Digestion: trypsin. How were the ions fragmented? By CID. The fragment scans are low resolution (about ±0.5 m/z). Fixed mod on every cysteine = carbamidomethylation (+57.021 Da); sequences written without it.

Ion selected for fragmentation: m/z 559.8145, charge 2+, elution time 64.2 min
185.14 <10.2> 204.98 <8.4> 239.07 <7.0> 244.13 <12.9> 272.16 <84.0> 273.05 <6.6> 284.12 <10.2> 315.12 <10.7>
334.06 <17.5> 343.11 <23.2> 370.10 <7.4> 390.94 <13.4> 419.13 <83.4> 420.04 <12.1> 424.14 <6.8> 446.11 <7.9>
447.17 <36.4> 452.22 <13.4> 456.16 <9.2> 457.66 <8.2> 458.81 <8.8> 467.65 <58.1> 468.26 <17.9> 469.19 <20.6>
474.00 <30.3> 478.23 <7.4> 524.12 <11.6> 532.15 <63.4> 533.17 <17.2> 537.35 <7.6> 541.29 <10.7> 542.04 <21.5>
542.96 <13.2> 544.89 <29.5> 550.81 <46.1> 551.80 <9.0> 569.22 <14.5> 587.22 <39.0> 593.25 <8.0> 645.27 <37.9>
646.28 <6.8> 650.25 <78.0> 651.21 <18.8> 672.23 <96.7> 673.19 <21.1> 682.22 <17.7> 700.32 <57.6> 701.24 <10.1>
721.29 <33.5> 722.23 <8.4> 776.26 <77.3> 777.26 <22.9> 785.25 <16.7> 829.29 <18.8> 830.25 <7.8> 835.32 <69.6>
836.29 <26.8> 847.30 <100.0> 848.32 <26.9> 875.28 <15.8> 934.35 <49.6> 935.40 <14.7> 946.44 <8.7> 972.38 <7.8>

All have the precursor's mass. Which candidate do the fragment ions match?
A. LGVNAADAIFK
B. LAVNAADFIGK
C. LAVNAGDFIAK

C; LAVNAGDFIAK.

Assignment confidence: 99%
Matched peaks:
185.14  b2
284.12  b3
370.10  a4
452.22  b5-NH3
467.65  y9++
469.19  b5
478.23  y4
550.81  precursor-H2O++
593.25  y5
650.25  y6
651.21  y6 isotope
721.29  y7
722.23  y7 isotope
835.32  y8
836.29  y8 isotope
934.35  y9
935.40  y9 isotope
972.38  b10